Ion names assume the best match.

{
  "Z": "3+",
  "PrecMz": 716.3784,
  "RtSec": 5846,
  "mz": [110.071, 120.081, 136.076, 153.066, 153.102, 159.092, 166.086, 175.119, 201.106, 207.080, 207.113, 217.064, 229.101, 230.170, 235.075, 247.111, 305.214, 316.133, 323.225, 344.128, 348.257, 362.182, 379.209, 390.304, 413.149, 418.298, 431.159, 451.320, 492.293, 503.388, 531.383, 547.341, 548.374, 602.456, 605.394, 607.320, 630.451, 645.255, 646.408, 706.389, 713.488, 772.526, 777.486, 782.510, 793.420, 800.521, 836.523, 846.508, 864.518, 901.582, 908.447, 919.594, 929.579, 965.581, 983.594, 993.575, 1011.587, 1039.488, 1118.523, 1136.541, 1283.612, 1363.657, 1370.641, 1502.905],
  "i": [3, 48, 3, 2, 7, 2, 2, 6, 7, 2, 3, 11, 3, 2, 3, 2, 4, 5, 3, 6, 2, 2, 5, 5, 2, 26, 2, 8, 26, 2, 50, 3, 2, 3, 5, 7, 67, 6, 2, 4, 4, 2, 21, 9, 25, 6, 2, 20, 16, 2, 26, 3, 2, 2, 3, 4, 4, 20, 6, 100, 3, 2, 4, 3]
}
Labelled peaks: 175.119 -> y_1 +R | 379.209 -> y_3 +GF | 492.293 -> y_4 +I | 607.320 -> y_5 +D | 706.389 -> y_6 +V | 793.420 -> y_7 +S | 908.447 -> y_8 +D | 1039.488 -> y_9 +M | 1136.541 -> y_10 +P | 1283.612 -> y_11 +F | 1370.641 -> y_12 +S | 418.298 -> b_1 +(tmtpro)-I | 531.383 -> b_2 +I | 630.451 -> b_3 +V | 777.486 -> b_4 +M(ox) | 864.518 -> b_5 +S | 1011.587 -> b_6 +F | 362.182 -> y_3-NH3 | 1118.523 -> y_10-H2O | 713.488 -> b_4-CH4SO | 800.521 -> b_5-CH4SO | 846.508 -> b_5-H2O | 993.575 -> b_6-H2O | 390.304 -> a_1 | 503.388 -> a_2 | 602.456 -> a_3 | 836.523 -> a_5 | 983.594 -> a_6 | 201.106 -> PM-CO internal | 207.080 -> M(ox)S-CO internal | 217.064 -> M(ox)S-H2O internal | 229.101 -> PM internal | 235.075 -> M(ox)S internal | 247.111 -> VM(ox) internal | 344.128 -> PMD internal | 431.159 -> PMDS internal | 645.255 -> PMDSVD internal | 120.081 -> Imm-F | 305.214 -> tag ion
Candidates:
1. (tmtpro)-IIVM(ox)SFPMDSVDIGFR - 99%
Modified residues: a TMTpro tag on the N-terminus and oxidation on M4; Molecular formula: C91[13C]7H156N20[15N]2O27S2; Mass error: +0.3 ppm; Share of listed intensity explained: 87%; Bond coverage: 14 of 15; From protein: Auxilin (Dnajc6, A0A8I6AMT9); Protein positions: 128-143; Observed mass: 2146.113 Da; Residues whose order the peaks leave open: G14-F15

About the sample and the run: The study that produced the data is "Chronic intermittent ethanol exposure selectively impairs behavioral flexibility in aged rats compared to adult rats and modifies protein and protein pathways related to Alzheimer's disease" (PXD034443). The sample was taken from Rattus norvegicus. Sample details: material: hippocampus; time: young adult (8 weeks old at start); tmt mix: ethanol gavage and water gavage rats; fraction: 18. The peptides come from proteins digested with trypsin. Measured on Q Exactive HF.